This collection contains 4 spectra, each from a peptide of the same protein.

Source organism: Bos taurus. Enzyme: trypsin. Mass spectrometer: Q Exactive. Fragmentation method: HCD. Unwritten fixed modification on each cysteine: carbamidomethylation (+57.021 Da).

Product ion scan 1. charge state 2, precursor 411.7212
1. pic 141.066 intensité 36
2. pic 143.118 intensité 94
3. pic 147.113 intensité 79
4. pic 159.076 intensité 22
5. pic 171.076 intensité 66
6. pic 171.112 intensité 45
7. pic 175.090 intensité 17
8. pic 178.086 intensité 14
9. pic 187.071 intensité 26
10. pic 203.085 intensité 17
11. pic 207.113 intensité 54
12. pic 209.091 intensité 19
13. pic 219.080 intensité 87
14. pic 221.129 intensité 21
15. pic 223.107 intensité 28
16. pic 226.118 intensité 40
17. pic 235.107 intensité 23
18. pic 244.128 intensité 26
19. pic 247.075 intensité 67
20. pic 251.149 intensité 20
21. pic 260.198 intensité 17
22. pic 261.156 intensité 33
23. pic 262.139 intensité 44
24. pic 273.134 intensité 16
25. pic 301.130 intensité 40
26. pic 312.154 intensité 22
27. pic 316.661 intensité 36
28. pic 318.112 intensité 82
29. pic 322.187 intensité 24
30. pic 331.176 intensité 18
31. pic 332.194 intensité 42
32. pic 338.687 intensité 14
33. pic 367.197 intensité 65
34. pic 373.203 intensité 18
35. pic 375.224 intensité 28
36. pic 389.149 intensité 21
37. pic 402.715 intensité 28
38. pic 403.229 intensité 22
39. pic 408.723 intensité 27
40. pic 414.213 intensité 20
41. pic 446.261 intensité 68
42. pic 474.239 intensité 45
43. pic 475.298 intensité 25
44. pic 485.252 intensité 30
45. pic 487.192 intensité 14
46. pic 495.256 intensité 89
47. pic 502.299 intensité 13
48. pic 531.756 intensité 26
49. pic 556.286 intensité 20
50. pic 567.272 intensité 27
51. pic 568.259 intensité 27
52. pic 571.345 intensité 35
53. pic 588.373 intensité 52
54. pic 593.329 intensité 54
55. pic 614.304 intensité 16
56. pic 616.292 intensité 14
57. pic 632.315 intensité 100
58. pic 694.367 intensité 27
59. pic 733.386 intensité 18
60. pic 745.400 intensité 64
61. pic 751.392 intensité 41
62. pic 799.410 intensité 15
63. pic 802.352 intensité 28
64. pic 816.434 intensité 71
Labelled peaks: 147.113 y1; 244.128 y2-H2O; 262.139 y2; 338.687 y6-H2O++; 367.197 y7-H2O++; 375.224 y3; 402.715 p-H2O++; 446.261 y4; 593.329 y5; 694.367 y6; 733.386 y7-H2O; 751.392 y7
Ranking:
1. AGTFALDK, probability 99%
Probable co-eluting peptide: VADMALHYANK, 3+, precursor 411.54. Ions: 171.112 b2; 261.156 y2; 332.194 y3; 495.256 y4; 632.315 y5; 745.400 y6; 816.434 y7

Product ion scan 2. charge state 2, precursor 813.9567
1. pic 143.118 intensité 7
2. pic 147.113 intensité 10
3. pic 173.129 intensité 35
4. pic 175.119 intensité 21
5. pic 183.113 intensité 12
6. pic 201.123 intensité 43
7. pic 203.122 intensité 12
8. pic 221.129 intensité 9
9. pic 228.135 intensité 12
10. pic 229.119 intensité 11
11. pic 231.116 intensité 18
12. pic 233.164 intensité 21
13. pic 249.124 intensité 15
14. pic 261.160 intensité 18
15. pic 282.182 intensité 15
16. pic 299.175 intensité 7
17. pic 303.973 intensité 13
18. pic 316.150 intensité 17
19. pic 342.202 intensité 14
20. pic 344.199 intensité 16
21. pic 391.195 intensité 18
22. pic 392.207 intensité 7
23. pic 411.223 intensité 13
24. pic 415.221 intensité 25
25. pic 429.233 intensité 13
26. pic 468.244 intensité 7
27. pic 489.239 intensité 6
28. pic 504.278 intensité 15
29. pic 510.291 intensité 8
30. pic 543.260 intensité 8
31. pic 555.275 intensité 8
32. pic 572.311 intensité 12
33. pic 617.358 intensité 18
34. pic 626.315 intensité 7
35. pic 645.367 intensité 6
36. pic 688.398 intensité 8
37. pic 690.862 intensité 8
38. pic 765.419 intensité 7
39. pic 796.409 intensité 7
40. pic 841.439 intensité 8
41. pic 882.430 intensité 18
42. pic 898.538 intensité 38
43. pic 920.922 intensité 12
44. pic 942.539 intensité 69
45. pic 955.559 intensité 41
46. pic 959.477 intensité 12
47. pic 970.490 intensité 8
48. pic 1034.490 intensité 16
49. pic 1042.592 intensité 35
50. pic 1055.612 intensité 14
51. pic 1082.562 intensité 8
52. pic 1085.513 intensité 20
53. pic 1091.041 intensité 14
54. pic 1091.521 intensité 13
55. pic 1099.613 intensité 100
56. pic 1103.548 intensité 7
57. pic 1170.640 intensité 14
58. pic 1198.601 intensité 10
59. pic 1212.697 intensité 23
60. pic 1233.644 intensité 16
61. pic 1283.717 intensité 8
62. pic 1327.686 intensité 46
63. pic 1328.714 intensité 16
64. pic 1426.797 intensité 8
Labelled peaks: 173.129 a2; 175.119 y1; 183.113 b2-H2O; 201.123 b2; 229.119 int DL; 282.182 b3-H2O; 316.150 int TVD; 391.195 y3; 415.221 b4; 429.233 int TVDL; 504.278 y4; 510.291 b5-H2O; 617.358 y5; 688.398 y6; 898.538 y8; 955.559 y9; 1042.592 y10; 1099.613 y11; 1212.697 y12; 1426.797 y14
Ranking:
1. VTVDLGSGPLALITDR, probability 99%

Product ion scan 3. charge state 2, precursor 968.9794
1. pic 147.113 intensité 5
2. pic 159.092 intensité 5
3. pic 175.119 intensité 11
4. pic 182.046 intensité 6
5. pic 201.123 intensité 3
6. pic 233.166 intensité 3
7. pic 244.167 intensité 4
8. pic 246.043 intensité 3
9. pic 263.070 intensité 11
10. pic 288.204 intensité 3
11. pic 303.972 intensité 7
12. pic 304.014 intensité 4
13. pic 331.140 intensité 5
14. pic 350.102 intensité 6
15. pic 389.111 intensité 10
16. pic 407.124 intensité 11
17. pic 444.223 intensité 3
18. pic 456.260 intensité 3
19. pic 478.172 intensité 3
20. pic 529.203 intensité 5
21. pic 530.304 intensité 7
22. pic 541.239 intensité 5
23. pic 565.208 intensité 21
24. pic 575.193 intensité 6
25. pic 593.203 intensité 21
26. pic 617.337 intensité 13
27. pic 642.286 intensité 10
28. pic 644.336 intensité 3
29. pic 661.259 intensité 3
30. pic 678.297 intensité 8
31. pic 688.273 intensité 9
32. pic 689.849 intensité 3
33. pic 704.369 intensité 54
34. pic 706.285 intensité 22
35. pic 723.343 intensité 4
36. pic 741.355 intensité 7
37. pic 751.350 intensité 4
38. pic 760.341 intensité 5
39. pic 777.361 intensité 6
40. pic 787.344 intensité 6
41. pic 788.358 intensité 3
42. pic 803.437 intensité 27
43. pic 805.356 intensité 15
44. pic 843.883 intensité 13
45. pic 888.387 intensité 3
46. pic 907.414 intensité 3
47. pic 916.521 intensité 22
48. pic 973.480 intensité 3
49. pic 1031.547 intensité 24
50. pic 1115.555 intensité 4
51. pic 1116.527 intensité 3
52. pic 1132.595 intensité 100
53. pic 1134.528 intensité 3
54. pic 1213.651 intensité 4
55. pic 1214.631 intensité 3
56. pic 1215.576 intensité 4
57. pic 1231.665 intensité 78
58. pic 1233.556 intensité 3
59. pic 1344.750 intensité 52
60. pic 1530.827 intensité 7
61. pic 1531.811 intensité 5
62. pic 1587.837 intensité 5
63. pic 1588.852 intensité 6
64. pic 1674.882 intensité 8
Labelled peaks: 159.092 imm(W); 175.119 y1; 201.123 int VT; 263.070 b2; 288.204 y2; 331.140 int SGW; 350.102 b3; 389.111 b4-H2O; 407.124 b4; 444.223 int SGWL; 456.260 int GWLV; 478.172 int M(ox)SGW; 529.203 b5-CH4SO; 530.304 y4; 565.208 a5; 575.193 b5-H2O; 593.203 b5; 617.337 y5; 642.286 b6-CH4SO; 688.273 b6-H2O; 704.369 y6; 706.285 b6; 741.355 b7-CH4SO; 777.361 a7; 787.344 b7-H2O; 803.437 y7; 805.356 b7; 888.387 b8-H2O; 916.521 y8; 1031.547 y9; 1132.595 y10; 1213.651 y11-H2O; 1214.631 y11-NH3; 1215.576 b11-H2O; 1231.665 y11; 1344.750 y12; 1530.827 y13; 1587.837 y14; 1588.852 y14 isotope; 1674.882 y15
Ranking:
1. DM(ox)SGWLVTDLVSSNQIR, probability 99%

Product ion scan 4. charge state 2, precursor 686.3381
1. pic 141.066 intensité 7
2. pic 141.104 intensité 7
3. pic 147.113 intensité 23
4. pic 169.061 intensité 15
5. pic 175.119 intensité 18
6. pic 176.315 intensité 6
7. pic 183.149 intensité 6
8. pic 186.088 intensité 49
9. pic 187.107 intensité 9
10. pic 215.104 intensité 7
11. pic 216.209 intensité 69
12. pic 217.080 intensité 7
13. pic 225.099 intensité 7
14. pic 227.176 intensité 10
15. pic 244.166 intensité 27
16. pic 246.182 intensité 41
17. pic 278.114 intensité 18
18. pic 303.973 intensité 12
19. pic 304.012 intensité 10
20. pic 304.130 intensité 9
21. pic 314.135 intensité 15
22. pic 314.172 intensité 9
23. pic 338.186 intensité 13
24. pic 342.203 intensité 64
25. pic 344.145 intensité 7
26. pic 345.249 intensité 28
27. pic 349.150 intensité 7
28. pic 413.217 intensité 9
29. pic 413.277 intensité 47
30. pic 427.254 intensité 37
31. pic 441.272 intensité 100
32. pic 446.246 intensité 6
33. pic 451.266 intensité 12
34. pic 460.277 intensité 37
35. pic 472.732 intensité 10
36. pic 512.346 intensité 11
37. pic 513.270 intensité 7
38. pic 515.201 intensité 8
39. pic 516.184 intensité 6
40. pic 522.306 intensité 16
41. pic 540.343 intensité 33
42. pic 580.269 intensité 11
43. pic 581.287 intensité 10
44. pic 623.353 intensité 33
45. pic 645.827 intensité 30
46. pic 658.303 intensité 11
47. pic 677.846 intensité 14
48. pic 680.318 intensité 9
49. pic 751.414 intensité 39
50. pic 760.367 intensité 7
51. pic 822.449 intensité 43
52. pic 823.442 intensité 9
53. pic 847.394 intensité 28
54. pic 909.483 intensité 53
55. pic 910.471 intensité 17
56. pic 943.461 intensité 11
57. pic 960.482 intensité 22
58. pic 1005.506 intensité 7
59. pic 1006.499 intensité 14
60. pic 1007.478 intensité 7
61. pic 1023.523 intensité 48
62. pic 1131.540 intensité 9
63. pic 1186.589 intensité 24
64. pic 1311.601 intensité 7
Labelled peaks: 169.061 b2-NH3; 175.119 y1; 186.088 b2; 338.186 y2; 349.150 b3; 451.266 y3; 522.306 y4; 623.353 y5; 751.414 y6; 822.449 y7; 909.483 y8; 1005.506 y9-H2O; 1006.499 y9-NH3; 1023.523 y9; 1186.589 y10
Ranking:
1. ANYNSAQTALYR, probability 99%

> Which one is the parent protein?
Basement membrane-specific heparan sulfate proteoglycan core protein (LAMA1, F1MEG3).